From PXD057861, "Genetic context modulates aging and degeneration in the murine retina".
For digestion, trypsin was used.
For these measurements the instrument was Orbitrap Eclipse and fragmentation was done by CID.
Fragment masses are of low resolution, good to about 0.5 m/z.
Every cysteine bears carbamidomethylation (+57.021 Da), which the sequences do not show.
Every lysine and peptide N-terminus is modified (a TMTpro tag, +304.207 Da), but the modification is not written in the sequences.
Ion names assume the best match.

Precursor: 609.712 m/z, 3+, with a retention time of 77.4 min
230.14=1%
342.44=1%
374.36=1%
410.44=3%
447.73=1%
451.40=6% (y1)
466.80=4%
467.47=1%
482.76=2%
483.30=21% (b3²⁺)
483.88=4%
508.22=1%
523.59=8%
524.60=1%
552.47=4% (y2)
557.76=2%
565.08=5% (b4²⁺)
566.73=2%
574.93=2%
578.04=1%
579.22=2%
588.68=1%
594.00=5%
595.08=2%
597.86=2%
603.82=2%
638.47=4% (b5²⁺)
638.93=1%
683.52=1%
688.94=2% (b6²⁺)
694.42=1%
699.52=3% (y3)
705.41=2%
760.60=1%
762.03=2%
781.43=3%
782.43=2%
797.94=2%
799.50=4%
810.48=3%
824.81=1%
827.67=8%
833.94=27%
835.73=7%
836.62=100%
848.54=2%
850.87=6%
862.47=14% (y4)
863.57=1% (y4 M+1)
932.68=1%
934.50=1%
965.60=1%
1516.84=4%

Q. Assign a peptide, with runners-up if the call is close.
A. LKDYFTK
Posterior probability: 0.99
Other possibilities: n/a

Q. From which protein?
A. Heterogeneous nuclear ribonucleoprotein A/B (Hnrnpab, Q99020), residues 91 to 97.